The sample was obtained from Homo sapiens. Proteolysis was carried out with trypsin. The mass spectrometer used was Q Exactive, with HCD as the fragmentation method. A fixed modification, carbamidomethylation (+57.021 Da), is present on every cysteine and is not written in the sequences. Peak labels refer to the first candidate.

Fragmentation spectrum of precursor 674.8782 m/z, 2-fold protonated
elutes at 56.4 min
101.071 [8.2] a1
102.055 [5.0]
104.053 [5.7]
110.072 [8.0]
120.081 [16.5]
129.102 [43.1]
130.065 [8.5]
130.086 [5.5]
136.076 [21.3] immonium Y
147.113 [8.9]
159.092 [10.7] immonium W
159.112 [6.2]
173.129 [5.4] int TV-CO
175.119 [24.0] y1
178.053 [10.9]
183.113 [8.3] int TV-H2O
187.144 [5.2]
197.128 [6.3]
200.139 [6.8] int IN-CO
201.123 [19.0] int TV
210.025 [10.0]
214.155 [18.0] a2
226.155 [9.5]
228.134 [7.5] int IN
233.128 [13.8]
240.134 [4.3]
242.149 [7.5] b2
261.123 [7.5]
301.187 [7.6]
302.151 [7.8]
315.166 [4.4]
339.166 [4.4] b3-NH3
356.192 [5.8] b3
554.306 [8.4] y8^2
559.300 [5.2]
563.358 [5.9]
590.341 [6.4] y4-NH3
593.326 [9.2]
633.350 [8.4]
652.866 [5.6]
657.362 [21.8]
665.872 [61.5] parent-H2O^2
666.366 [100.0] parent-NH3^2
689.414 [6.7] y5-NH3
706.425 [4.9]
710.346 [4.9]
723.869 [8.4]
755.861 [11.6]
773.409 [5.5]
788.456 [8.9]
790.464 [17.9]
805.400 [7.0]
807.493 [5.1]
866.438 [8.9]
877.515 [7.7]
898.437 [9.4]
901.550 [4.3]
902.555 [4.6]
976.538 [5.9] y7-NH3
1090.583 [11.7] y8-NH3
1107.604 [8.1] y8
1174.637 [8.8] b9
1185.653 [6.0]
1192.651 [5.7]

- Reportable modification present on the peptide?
  None.

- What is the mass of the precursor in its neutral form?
  Computed: 1347.742 Da. Method: (m/z − 1.00728) × 2.

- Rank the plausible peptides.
  QINWTVLYRR [0.99]